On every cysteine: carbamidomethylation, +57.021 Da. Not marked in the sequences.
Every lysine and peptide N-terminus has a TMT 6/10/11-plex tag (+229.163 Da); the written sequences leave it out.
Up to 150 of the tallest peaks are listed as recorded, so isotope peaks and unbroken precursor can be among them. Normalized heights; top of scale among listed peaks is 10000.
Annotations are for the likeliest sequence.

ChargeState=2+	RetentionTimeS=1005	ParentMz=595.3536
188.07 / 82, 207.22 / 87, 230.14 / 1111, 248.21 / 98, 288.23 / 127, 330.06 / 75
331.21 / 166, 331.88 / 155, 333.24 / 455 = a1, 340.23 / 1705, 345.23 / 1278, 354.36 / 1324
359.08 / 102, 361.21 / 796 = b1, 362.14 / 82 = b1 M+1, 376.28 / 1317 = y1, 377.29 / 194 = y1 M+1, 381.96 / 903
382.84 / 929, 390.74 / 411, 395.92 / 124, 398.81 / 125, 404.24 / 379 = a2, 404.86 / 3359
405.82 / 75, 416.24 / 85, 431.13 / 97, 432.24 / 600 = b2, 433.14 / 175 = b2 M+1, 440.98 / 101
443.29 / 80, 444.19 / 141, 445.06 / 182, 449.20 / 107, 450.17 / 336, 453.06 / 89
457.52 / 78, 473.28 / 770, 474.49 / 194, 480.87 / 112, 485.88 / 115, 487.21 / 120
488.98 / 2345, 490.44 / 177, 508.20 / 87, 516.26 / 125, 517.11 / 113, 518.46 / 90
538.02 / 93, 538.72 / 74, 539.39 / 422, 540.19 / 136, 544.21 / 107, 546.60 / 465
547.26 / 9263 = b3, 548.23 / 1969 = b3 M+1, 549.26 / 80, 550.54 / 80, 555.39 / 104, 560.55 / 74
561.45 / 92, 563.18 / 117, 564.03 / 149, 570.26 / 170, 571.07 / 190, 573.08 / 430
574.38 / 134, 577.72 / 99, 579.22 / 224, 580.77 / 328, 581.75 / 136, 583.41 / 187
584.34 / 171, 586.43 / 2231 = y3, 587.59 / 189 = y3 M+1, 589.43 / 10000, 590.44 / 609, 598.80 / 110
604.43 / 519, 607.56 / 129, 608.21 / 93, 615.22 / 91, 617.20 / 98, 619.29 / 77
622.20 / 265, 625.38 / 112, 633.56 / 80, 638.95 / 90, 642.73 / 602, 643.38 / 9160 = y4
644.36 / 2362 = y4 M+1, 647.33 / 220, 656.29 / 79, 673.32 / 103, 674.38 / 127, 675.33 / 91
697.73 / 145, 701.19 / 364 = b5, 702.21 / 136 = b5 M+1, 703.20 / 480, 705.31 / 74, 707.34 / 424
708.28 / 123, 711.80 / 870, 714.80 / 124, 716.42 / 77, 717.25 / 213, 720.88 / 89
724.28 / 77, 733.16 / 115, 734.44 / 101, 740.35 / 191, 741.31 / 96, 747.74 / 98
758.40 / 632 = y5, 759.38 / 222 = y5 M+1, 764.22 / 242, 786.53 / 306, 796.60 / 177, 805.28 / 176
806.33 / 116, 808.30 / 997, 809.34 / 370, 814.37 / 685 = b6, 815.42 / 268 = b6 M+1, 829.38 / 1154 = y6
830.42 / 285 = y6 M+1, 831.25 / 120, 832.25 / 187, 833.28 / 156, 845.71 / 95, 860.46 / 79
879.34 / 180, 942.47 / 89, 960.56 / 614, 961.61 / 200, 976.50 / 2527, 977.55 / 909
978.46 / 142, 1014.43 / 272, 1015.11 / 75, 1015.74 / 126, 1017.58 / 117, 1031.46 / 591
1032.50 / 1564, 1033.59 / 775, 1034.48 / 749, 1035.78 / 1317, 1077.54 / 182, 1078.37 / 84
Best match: MADGPLK
Reliability: confident, 99%
Alternative assignments: none found
Formula: C47[13C]8H94N10[15N]2O14S | Precursor mass error: -1.3 ppm | Intensity explained: 39% | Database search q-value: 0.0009 | Residues the ladder does not order: none

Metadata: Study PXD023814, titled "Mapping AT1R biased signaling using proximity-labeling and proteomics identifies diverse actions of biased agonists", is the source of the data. Species: Homo sapiens. enzyme=trypsin. Acquired with CID fragmentation. Fragment tolerance: 0.5 m/z.